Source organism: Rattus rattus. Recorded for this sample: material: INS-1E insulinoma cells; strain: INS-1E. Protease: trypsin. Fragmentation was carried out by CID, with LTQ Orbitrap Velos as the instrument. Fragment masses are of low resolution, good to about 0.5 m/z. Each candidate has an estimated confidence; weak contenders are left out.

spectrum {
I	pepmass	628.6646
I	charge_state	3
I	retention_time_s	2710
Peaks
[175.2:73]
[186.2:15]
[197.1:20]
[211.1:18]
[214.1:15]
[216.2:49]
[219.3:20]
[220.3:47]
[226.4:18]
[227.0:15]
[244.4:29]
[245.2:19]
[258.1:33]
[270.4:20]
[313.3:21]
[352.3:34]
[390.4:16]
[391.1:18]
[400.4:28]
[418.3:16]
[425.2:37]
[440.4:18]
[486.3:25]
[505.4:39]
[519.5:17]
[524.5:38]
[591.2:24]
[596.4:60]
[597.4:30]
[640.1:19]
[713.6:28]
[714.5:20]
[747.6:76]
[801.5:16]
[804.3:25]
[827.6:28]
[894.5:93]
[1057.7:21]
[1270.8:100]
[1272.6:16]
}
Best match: (+304.21)-DVLDFYNVPVQDR
Estimated confidence: 0.99
Other possibilities: none in contention
Modified residues: an iTRAQ 8-plex tag on the N-terminus
Formula: C78[13C]7H130N21[15N]O26
Mass error: -0.6 ppm
Explained intensity: 45%
Bond coverage: 8 of 12
Measured neutral mass: 1882.972 Da
Matched peaks:
175.2  y1
400.4  y3-H2O
418.3  y3
519.5  b2
596.4  y5-H2O
597.4  y5-H2O iso1
713.6  y6
747.6  b4
827.6  y7
894.5  b5
1057.7  b6
1270.8  b8